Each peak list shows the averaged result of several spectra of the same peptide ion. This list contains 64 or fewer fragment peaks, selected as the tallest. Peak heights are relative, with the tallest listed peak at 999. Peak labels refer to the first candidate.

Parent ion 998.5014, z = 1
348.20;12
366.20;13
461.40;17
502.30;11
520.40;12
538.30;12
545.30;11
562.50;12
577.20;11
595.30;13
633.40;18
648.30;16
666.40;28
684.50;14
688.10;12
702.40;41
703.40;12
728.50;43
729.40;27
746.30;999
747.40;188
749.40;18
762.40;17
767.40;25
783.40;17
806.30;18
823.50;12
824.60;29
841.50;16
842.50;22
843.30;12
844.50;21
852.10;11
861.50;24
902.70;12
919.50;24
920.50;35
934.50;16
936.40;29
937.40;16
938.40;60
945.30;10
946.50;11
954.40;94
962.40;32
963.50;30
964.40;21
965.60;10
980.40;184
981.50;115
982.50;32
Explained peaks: 746.30 (y(8)), 747.40 (y(8) isotope), 980.40 (parent-H2O), 666.40 (b(7)), 767.40 (b(8)), 861.50 (y(9))
Peptide call: HDIATGATGR, 99%
Modifications: none
Formula: C40H67N15O15
Intensity explained: 58%
Bonds covered: 4 of 9
Organism: Escherichia coli

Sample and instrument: The analysed material came from Escherichia coli. Fragmentation by CID. The fragment scans are low resolution (about ±0.5 m/z).